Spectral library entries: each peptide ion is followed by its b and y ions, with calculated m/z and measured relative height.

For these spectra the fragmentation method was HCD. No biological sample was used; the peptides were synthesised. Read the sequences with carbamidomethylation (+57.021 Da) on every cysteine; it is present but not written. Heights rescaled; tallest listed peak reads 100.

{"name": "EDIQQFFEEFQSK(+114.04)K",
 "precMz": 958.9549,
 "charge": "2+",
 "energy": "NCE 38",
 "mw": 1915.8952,
 "peak_list": [[147.1128,9,"y1"],[245.0768,100,"b2"],[358.1609,23,"b3"],[389.2507,62,"y2"],[476.2827,92,"y3"],[486.2195,13,"b4"],[604.3413,25,"y4"],[614.2780,6,"b5"],[716.3488,6,"y10(2+)"],[751.4097,50,"y5"],[761.3464,4,"b6"],[880.4523,29,"y6"],[1009.4949,35,"y7"],[1156.5634,44,"y8"],[1303.6317,31,"y9"],[1431.6903,10,"y10"]]}

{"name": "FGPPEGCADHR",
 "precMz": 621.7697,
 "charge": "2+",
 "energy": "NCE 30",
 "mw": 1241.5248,
 "peak_list": [[175.1190,5,"y1"],[205.0972,3,"b2"],[302.1499,2,"b3"],[312.1779,36,"y2"],[471.1983,15,"y8(2+)"],[498.2419,2,"y4"],[519.7247,100,"y9(2+)"],[528.2453,1,"b5"],[548.2355,17,"y10(2+)"],[658.2726,2,"y5"],[715.2940,9,"y6"],[844.3366,5,"y7"],[941.3894,39,"y8"],[1038.4421,3,"y9"],[1095.4636,1,"y10"]]}

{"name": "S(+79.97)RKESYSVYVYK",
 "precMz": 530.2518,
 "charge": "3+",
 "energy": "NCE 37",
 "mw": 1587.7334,
 "peak_list": [[147.1128,52,"y1"],[286.6576,4,"y4(2+)"],[310.1761,100,"y2"],[409.2445,34,"y3"],[572.3079,54,"y4"],[671.3763,19,"y5"],[758.4083,39,"y6"],[921.4716,5,"y7"],[1008.5037,3,"y8"]]}

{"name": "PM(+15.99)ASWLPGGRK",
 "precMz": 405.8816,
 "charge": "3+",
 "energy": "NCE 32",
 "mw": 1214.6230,
 "peak_list": [[147.1128,3,"y1"],[245.0954,20,"b2"],[257.6584,38,"y5(2+)"],[316.1326,20,"b3"],[360.2354,3,"y3"],[403.1646,15,"b4"],[417.2568,33,"y4"],[514.3096,100,"y5"],[589.2439,11,"b5"],[627.3937,2,"y6"]]}

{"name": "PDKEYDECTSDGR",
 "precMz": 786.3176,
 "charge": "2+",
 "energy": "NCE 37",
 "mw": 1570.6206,
 "peak_list": [[213.0870,20,"b2"],[232.1404,96,"y2"],[341.1819,24,"b3"],[347.1674,5,"y3"],[434.1994,10,"y4"],[470.2245,40,"b4"],[535.2471,10,"y5"],[680.2777,18,"y11(2+)"],[695.2777,25,"y6"],[748.3148,9,"b6"],[824.3203,63,"y7"],[939.3472,52,"y8"],[1102.4105,100,"y9"],[1231.4531,68,"y10"],[1359.5481,12,"y11"],[1474.5751,8,"y12"]]}

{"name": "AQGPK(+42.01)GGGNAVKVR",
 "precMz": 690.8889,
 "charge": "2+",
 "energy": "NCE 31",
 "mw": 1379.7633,
 "peak_list": [[175.1190,10,"y1"],[200.1030,11,"b2"],[257.1244,8,"b3"],[274.1874,5,"y2"],[402.2823,9,"y3"],[501.3507,4,"y4"],[514.3040,6,"y10(2+)"],[524.2827,2,"b5"],[562.8304,55,"y11(2+)"],[572.3879,4,"y5"],[581.3042,2,"b6"],[591.3411,100,"y12(2+)"],[655.3704,5,"y13(2+)"],[686.4308,2,"y6"],[743.4523,5,"y7"],[800.4737,18,"y8"],[857.4952,67,"y9"],[1027.6007,13,"y10"],[1124.6534,11,"y11"],[1181.6749,40,"y12"],[1206.6589,1,"b13"]]}